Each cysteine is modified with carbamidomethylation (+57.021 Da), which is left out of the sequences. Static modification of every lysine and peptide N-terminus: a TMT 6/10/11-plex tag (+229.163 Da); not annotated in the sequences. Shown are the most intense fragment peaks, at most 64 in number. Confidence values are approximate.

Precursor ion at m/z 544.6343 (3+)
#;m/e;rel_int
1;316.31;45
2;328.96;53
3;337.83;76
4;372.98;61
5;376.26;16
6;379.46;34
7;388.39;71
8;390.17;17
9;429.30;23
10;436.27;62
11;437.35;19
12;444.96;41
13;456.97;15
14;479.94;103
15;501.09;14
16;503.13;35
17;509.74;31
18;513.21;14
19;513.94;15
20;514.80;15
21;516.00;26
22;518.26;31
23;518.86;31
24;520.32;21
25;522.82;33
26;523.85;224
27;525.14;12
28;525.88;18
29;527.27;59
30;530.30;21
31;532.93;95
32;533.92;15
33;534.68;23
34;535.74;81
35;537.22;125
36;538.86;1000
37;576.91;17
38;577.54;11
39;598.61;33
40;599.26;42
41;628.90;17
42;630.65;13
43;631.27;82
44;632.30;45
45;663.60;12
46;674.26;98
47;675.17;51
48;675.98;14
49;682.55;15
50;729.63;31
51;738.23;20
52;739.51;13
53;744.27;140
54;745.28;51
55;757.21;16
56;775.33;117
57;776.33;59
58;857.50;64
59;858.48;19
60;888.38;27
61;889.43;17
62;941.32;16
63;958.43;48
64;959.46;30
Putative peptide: CLQLLTHTFNR, 0.99
Formula: C69[13C]4H119N20[15N]O19S; Matched intensity: 60%; Backbone bonds with an ion: 6 of 10; Stretches of unproven order: C1-L2, T8-R11
Explained peaks: 337.83 y5 2+ | 429.30 b5 2+ | 479.94 b6 2+ | 503.13 b2 | 537.22 y4 | 538.86 p-H2O 3+ | 631.27 b3 | 632.30 b3 isotope | 674.26 y5 | 675.17 y5 isotope | 744.27 b4 | 745.28 b4 isotope | 775.33 y6 | 776.33 y6 isotope | 857.50 b5 | 858.48 b5 isotope | 888.38 y7 | 889.43 y7 isotope | 958.43 b6 | 959.46 b6 isotope

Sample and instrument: Sample organism: Mus musculus. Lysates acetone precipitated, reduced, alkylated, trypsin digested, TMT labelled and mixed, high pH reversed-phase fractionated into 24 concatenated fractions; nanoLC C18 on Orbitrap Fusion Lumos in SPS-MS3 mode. Digestion of the proteins employed trypsin. Fragmentation type: CID. The fragment scans are low resolution (about ±0.5 m/z).